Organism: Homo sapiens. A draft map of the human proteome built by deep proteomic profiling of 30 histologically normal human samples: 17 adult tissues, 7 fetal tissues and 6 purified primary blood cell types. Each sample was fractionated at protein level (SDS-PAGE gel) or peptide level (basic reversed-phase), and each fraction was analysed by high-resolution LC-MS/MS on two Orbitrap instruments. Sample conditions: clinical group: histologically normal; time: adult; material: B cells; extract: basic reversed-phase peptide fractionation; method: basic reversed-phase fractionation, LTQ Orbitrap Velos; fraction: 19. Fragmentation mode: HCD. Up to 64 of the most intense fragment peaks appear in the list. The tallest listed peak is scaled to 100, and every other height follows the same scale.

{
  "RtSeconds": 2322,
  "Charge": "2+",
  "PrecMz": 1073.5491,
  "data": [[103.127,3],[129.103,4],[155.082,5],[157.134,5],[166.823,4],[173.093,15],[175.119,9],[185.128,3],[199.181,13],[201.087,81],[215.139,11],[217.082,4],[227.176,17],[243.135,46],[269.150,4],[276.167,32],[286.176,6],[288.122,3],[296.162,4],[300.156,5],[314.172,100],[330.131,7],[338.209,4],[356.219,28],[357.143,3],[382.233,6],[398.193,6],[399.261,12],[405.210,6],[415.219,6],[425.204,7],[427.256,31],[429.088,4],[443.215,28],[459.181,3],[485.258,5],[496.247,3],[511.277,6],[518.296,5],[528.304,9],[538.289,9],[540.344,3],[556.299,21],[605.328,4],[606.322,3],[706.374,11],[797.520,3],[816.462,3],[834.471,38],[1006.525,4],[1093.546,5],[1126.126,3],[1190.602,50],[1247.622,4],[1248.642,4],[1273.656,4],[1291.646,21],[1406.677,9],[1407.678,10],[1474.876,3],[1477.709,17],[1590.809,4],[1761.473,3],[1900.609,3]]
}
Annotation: 175.119 y1+ | 276.167 y2+ | 405.210 y3+ | 518.296 y4+ | 605.328 y5+ | 706.374 y6+ | 834.471 y7+ | 1006.525 y9+ | 1093.546 y10+ | 1190.602 y11+ | 1291.646 y12+ | 1406.677 y13+ | 1477.709 y14+ | 1590.809 y15+ | 201.087 b2+ | 314.172 b3+ | 427.256 b4+ | 556.299 b5+ | 816.462 y7-H2O+ | 296.162 b3-H2O+ | 538.289 b5-H2O+ | 173.093 a2+ | 286.176 a3+ | 399.261 a4+ | 528.304 a5+ | 157.134 int. IA-CO | 185.128 int. IA | 199.181 int. IL-CO | 215.139 int. EI-CO | 217.082 int. DT | 227.176 int. IL | 243.135 int. EI | 288.122 int. ADT | 300.156 int. IAD | 338.209 int. EIL-H2O | 356.219 int. EIL | 357.143 int. PSGD | 1407.678 y13+ isotope
Proposed peptide: AEILEIADTPSGDKTSLETR (prob. 99%)
Elemental formula: C90H152N24O36; Theoretical neutral mass: 2145.0801 Da; Mass error: +1.6 ppm; Matched intensity: 83%; Source protein: Annexin A6 (ANXA6, P08133); Position in protein: 527-546